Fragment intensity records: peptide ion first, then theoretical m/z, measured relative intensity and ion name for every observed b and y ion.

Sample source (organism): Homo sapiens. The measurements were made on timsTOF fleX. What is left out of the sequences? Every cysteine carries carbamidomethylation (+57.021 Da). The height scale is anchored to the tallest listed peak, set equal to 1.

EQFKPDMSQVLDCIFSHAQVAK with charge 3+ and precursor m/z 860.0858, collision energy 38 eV
(709.83) 1.000 b12++, (887.47) 0.333 y8, (963.42) 0.606 b8, (1023.49) 0.742 y18++, (1091.48) 0.167 b9, (1160.59) 0.151 y10

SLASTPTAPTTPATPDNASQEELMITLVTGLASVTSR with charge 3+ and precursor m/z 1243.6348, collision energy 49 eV
(557.29) 0.755 b6, (891.49) 0.939 y9, (927.48) 0.714 b10, (974.52) 0.960 y18++, (990.56) 1.000 y10, (1028.53) 0.980 b11,
(1103.64) 0.755 y11

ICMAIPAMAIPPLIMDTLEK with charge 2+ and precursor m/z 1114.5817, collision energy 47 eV
(849.44) 0.631 y7, (888.41) 0.456 b8, (959.45) 1.000 b9, (1059.58) 0.877 y9, (1072.54) 0.474 b10, (1156.63) 0.211 y10,
(1169.59) 0.474 b11, (1340.75) 0.386 y12

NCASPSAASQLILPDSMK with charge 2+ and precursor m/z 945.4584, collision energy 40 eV
(617.23) 0.377 b6, (759.31) 0.188 b8, (974.40) 1.000 b10, (1087.48) 0.159 b11, (1273.68) 0.145 y12

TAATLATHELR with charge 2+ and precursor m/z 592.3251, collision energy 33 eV
(839.47) 0.175 y7, (896.45) 0.175 b9, (940.52) 0.683 y8, (1011.56) 1.000 y9, (1082.60) 0.159 y10

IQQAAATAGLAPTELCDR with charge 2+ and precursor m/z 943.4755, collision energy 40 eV
(890.40) 0.370 y7, (925.51) 0.164 b10, (961.44) 0.164 y8, (996.55) 1.000 b11, (1074.52) 0.658 y9, (1131.55) 0.493 y10,
(1194.65) 0.562 b13, (1202.58) 0.178 y11

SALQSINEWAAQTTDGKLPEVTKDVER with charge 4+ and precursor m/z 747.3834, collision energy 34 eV
(657.37) 0.092 y11++, (747.40) 0.504 y6, (846.47) 0.473 y7, (908.48) 0.557 y16++, (943.99) 1.000 y17++, (979.51) 0.519 y18++,
(1072.55) 0.351 y19++, (1072.56) 0.389 y9, (1100.54) 0.282 b10, (1137.07) 0.435 y20++, (1185.65) 0.412 y10